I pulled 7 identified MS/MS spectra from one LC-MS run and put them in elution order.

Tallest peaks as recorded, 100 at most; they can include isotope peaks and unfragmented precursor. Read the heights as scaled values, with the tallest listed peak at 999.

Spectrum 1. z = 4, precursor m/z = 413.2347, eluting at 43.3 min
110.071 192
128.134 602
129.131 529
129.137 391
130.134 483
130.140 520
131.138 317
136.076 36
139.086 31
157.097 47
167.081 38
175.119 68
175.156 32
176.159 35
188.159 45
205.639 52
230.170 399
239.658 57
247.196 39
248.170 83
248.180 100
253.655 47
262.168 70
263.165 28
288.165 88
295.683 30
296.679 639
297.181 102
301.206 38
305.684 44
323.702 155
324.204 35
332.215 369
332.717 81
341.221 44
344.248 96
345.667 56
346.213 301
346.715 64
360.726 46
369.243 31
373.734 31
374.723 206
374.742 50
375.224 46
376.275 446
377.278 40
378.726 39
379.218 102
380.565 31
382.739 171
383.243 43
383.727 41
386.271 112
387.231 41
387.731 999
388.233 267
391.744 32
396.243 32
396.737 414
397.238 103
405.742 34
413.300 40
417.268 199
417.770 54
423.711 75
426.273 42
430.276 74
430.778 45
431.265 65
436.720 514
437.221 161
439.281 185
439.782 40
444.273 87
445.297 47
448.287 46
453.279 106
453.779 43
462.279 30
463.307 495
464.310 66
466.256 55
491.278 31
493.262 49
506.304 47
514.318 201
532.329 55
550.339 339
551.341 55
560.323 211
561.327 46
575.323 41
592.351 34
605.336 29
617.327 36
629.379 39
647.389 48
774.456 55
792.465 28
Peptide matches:
1. [TMT6plex]-RHS[Phospho]VTLPSSK[TMT6plex]: 99%
What each peak is:
ion	m/z
immonium H	110.071
reporter ion	128.134
reporter ion	129.131
reporter ion	129.137
reporter ion	130.134
reporter ion	130.140
reporter ion	131.138
cleaved tag	230.170
b2-NH3²⁺	253.655
b2²⁺	262.168
b3-H3PO4²⁺	296.679
b3-H3PO4²⁺ isotope	297.181
b3²⁺	345.667
b4-H3PO4²⁺	346.213
b4-H3PO4²⁺ isotope	346.715
y1	376.275
y1 isotope	377.278
b1	386.271
b5-H3PO4²⁺	396.737
b5-H3PO4²⁺ isotope	397.238
y6²⁺	431.265
b5-H2O²⁺	436.720
b5-H2O²⁺ isotope	437.221
y2-H2O	445.297
b6-H3PO4²⁺	453.279
b6-H3PO4²⁺ isotope	453.779
y2	463.307
y2 isotope	464.310
b6-H2O²⁺	493.262
b2-NH3	506.304
y3-H2O	532.329
y3	550.339
y3 isotope	551.341
b3-H3PO4	592.351
y4-H2O	629.379
y4	647.389
b5-H3PO4	792.465

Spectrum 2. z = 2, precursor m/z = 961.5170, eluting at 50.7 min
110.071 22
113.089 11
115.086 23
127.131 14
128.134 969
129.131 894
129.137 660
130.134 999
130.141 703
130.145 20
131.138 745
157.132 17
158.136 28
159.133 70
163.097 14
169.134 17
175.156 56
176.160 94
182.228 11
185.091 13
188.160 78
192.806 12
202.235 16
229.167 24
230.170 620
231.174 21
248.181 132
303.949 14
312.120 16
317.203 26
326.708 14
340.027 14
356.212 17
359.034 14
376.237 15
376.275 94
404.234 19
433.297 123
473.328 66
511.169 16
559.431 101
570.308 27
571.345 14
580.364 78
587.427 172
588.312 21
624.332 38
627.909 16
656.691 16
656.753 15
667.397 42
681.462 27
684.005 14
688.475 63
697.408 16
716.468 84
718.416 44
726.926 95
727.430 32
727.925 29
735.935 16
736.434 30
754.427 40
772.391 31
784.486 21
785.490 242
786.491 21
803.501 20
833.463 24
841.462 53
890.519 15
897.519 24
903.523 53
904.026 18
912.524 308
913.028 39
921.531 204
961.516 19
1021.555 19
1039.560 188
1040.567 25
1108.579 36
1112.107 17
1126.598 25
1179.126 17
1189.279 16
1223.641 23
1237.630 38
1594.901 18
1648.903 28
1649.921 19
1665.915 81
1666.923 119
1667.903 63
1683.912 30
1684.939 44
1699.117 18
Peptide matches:
1. [TMT6plex]-K[TMT6plex]ES[Phospho]PTSSSFGK[TMT6plex]: 95%
What each peak is:
ion	m/z
reporter ion	127.131
reporter ion	128.134
reporter ion	129.131
reporter ion	129.137
reporter ion	130.134
reporter ion	130.141
reporter ion	130.145
reporter ion	131.138
cleaved tag	230.170
cleaved tag isotope	231.174
y1	376.275
y2	433.297
a1	559.431
y3	580.364
b1	587.427
y4	667.397
a2	688.475
b2	716.468
y5	754.427
b3-H3PO4	785.490
b3-H3PO4 isotope	786.491
y6	841.462
parent-H3PO4²⁺	912.524
parent-H3PO4²⁺ isotope	913.028
parent²⁺	961.516
y8-H2O	1021.555
y8	1039.560
y8 isotope	1040.567
y9-H3PO4	1108.579
b7-H2O	1237.630

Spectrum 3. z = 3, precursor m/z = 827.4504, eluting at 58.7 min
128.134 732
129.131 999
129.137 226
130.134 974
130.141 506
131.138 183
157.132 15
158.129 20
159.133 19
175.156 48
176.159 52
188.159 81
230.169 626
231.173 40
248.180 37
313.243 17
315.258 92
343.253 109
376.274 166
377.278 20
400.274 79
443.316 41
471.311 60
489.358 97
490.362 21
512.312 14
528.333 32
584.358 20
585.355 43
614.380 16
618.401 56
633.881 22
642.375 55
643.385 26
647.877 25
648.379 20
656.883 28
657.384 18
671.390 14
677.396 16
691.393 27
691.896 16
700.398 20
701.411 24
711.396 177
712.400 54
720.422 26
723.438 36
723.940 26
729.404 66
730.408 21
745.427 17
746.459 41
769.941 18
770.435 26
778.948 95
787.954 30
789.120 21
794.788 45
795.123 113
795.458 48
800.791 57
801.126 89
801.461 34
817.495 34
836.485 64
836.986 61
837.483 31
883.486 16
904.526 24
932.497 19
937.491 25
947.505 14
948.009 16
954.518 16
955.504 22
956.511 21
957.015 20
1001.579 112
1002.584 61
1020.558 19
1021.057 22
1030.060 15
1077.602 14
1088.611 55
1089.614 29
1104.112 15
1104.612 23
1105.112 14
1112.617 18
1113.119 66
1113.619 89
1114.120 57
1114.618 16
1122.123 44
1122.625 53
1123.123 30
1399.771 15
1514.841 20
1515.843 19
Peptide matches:
1. [TMT6plex]-LGAGGGS[Phospho]PEK[TMT6plex]SPSAQELK[TMT6plex]: 98%
What each peak is:
ion	m/z
reporter ion	128.134
reporter ion	129.131
reporter ion	129.137
reporter ion	130.134
reporter ion	130.141
reporter ion	131.138
cleaved tag	230.169
cleaved tag isotope	231.173
a1	315.258
b1	343.253
y1	376.274
y1 isotope	377.278
b2	400.274
a3	443.316
b3	471.311
y2	489.358
y2 isotope	490.362
b4	528.333
internal PEK[TMT6plex]	584.358
b5	585.355
a6	614.380
y3	618.401
b6	642.375
b6 isotope	643.385
b10-H3PO4²⁺	647.877
b10-H3PO4²⁺ isotope	648.379
internal PEK[TMT6plex]S	671.390
b11-H3PO4²⁺	691.393
b11-H3PO4²⁺ isotope	691.896
b7-H3PO4	711.396
b7-H3PO4 isotope	712.400
y9²⁺	723.438
y9²⁺ isotope	723.940
y4	746.459
y10-H2O²⁺	778.948
y10²⁺	787.954
parent-H3PO4³⁺	794.788
parent-H3PO4³⁺ isotope	795.123
parent-H3PO4³⁺ 2nd isotope	795.458
y5	817.495
y11²⁺	836.485
y11²⁺ isotope	836.986
y11²⁺ 2nd isotope	837.483
y6	904.526
b9-H3PO4	937.491
b16-H3PO4²⁺	947.505
b16-H3PO4²⁺ isotope	948.009
y7	1001.579
y7 isotope	1002.584
y17-H3PO4²⁺	1020.558
y17-H3PO4²⁺ isotope	1021.057
y8	1088.611
y8 isotope	1089.614

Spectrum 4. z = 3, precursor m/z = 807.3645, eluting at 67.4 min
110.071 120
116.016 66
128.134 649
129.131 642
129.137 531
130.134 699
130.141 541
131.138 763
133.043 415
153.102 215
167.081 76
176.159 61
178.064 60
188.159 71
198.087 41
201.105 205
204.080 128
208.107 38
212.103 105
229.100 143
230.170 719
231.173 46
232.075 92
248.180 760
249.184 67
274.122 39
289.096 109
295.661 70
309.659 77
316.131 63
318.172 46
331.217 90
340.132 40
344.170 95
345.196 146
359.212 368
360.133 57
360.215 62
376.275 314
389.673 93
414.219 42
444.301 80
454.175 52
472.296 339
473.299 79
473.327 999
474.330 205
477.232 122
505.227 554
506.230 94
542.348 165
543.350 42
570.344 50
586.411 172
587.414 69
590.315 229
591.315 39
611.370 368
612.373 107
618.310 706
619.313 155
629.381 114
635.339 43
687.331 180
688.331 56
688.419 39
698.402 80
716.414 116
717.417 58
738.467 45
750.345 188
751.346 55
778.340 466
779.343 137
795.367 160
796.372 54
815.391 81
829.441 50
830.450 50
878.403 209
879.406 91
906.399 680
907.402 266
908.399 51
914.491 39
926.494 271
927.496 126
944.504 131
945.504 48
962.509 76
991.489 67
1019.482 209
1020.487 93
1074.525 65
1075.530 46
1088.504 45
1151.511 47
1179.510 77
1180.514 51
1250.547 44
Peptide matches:
1. [TMT6plex]-DC[Carbamidomethyl]LC[Carbamidomethyl]QLC[Carbamidomethyl]AQPMSSS[Phospho]PK[TMT6plex]: 98%
What each peak is:
ion	m/z
reporter ion	128.134
reporter ion	129.131
reporter ion	129.137
reporter ion	130.134
reporter ion	130.141
reporter ion	131.138
immonium C(cam)	133.043
cleaved tag	230.170
cleaved tag isotope	231.173
internal PMS	316.131
b1	345.196
internal C[Carbamidomethyl]AQ	360.133
y1	376.275
y2	473.327
y2 isotope	474.330
a2	477.232
b2	505.227
b2 isotope	506.230
y3-H3PO4	542.348
y3-H3PO4 isotope	543.350
a3	590.315
a3 isotope	591.315
b3	618.310
b3 isotope	619.313
y4-H3PO4	629.381
y5-H3PO4	716.414
y5-H3PO4 isotope	717.417
a4	750.345
a4 isotope	751.346
b4	778.340
b4 isotope	779.343
a5	878.403
a5 isotope	879.406
b5	906.399
b5 isotope	907.402
b5 2nd isotope	908.399
y7-H3PO4	944.504
y7-H3PO4 isotope	945.504
a6	991.489
b6	1019.482
b6 isotope	1020.487
a7	1151.511
b7	1179.510
b7 isotope	1180.514
b8	1250.547

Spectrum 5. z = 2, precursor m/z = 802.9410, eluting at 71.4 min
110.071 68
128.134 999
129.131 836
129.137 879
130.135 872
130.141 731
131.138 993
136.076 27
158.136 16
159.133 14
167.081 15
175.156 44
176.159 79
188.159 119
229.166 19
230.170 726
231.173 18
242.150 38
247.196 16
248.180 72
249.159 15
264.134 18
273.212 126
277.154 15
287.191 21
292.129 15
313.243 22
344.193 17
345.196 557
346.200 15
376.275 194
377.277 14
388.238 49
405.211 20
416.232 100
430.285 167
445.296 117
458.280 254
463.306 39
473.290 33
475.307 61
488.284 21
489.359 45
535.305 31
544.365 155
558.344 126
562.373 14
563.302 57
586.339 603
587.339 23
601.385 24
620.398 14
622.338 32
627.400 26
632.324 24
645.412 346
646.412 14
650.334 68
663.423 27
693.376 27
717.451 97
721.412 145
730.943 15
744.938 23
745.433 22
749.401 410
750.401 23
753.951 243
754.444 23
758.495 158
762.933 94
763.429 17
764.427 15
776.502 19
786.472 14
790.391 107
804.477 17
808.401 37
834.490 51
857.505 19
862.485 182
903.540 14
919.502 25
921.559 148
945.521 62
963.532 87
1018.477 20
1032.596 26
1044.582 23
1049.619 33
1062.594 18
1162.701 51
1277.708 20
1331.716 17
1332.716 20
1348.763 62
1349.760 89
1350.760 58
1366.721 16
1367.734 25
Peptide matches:
1. [TMT6plex]-DLQYITVS[Phospho]K[TMT6plex]: 90%
2. [TMT6plex]-DLQYIT[Phospho]VSK[TMT6plex]: 5%
Same sequence; the site is what is uncertain.
What each peak is for the leading candidate:
ion	m/z
reporter ion	128.134
reporter ion	129.131
reporter ion	129.137
reporter ion	130.135
reporter ion	130.141
reporter ion	131.138
immonium Y	136.076
cleaved tag	230.170
cleaved tag isotope	231.173
internal LQ	242.150
internal YI-CO	249.159
internal QY-CO	264.134
internal YI	277.154
internal QY	292.129
b1	345.196
b1 isotope	346.200
y1	376.275
y1 isotope	377.277
internal LQY	405.211
a2	430.285
y2-H3PO4	445.296
b2	458.280
y3-H3PO4	544.365
a3	558.344
b3	586.339
b3 isotope	587.339
y4-H3PO4	645.412
y4-H3PO4 isotope	646.412
a4	721.412
b4	749.401
b4 isotope	750.401
parent-H3PO4²⁺	753.951
y5-H3PO4	758.495
a5	834.490
b5	862.485
y6-H3PO4	921.559
b6-H2O	945.521
b6	963.532
b7-H2O	1044.582
y7-H3PO4	1049.619
b7	1062.594
y8-H3PO4	1162.701

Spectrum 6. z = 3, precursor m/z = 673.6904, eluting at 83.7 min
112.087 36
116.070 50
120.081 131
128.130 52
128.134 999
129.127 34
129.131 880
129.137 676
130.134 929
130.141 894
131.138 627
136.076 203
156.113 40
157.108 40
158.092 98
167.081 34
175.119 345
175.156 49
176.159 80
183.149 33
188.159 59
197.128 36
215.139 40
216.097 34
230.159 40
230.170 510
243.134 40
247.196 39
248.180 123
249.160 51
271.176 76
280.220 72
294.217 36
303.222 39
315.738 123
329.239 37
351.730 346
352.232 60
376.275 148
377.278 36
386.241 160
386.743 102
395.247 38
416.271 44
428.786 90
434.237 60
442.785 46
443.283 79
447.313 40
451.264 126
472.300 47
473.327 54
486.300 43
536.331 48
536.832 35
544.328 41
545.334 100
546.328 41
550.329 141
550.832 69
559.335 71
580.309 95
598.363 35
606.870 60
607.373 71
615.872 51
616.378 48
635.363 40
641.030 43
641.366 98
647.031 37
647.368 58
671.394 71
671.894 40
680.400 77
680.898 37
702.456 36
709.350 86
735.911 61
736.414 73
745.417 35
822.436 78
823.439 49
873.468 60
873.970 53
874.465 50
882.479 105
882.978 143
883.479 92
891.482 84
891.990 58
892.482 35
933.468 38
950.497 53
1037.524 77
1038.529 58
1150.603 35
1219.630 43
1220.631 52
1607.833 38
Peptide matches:
1. [TMT6plex]-K[TMT6plex]DS[Phospho]LSQLEEYLR: 99%
What each peak is:
ion	m/z
immonium R-NH3	112.087
reporter ion	128.130
reporter ion	128.134
reporter ion	129.127
reporter ion	129.131
reporter ion	129.137
reporter ion	130.134
reporter ion	130.141
reporter ion	131.138
immonium Y	136.076
y1-H2O	157.108
y1-NH3	158.092
y1	175.119
cleaved tag	230.170
y2-NH3	271.176
b1²⁺	294.217
b2²⁺	351.730
b2²⁺ isotope	352.232
b3-H3PO4²⁺	386.241
b3-H3PO4²⁺ isotope	386.743
y3-NH3	434.237
b4-H3PO4²⁺	442.785
y3	451.264
b5-H3PO4²⁺	486.300
b6-H3PO4²⁺	550.329
b6-H3PO4²⁺ isotope	550.832
y4	580.309
b7-H3PO4²⁺	606.870
b7-H3PO4²⁺ isotope	607.373
parent-H3PO4³⁺	641.030
b8-H3PO4²⁺	671.394
b8-H3PO4²⁺ isotope	671.894
b2	702.456
y5	709.350
b9-H3PO4²⁺	735.911
b9-H3PO4²⁺ isotope	736.414
y6	822.436
y6 isotope	823.439
y7-NH3	933.468
y7	950.497
y8	1037.524
y8 isotope	1038.529
y9	1150.603
y10-H3PO4	1219.630
y10-H3PO4 isotope	1220.631

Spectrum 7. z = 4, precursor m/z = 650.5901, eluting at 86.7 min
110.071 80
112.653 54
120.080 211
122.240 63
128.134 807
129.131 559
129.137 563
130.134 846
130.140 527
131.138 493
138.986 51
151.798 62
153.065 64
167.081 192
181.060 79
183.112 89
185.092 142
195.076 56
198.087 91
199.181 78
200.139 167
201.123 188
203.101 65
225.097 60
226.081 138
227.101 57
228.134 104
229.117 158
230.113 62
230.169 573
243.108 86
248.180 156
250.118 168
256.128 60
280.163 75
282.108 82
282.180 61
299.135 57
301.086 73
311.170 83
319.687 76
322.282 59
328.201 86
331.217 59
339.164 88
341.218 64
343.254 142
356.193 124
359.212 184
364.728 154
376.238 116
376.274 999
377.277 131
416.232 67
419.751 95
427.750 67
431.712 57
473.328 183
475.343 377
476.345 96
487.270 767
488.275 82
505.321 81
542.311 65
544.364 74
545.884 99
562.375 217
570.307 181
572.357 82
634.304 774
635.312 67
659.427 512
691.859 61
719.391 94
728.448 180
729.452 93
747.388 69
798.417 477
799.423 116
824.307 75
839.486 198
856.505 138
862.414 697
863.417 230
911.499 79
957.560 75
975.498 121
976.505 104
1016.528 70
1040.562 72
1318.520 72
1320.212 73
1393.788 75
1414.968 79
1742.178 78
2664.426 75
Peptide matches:
1. [TMT6plex]-EQM[Oxidation]IDLQNLLTTQS[Phospho]PSVK[TMT6plex]: 99%
What each peak is:
ion	m/z
reporter ion	128.134
reporter ion	129.131
reporter ion	129.137
reporter ion	130.134
reporter ion	130.140
reporter ion	131.138
internal PS-H2O	167.081
internal PS	185.092
internal NL-CO	200.139
internal ID-CO	201.123
internal TT	203.101
internal NL	228.134
internal ID	229.117
internal TQ	230.113
cleaved tag	230.169
internal QN	243.108
a1	331.217
internal NLL	341.218
internal LQN	356.193
b1	359.212
y5-H3PO4²⁺	364.728
y1	376.274
y1 isotope	377.277
y2	475.343
y2 isotope	476.345
b2	487.270
b2 isotope	488.275
y3-H2O	544.364
y3	562.375
b3-CH4SO	570.307
b3	634.304
b3 isotope	635.312
y4	659.427
a4	719.391
y5-H3PO4	728.448
y5-H3PO4 isotope	729.452
b4	747.388
b5-CH4SO	798.417
b5-CH4SO isotope	799.423
y6-H3PO4	856.505
b5	862.414
b5 isotope	863.417
b6-CH4SO	911.499
y7-H3PO4	957.560
b6	975.498
b6 isotope	976.505

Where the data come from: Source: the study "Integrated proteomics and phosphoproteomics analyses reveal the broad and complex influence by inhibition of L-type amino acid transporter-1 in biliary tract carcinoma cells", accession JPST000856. Sample species: Homo sapiens. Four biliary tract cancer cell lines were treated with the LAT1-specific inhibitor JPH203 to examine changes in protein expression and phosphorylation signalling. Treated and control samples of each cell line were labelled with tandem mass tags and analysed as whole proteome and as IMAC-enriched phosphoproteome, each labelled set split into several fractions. Experimental condition: strain: KKU-213; material: biliary tract cancer cells; extract: IMAC phosphopeptide enrichment. Digestion was done with trypsin. Acquired on Q Exactive.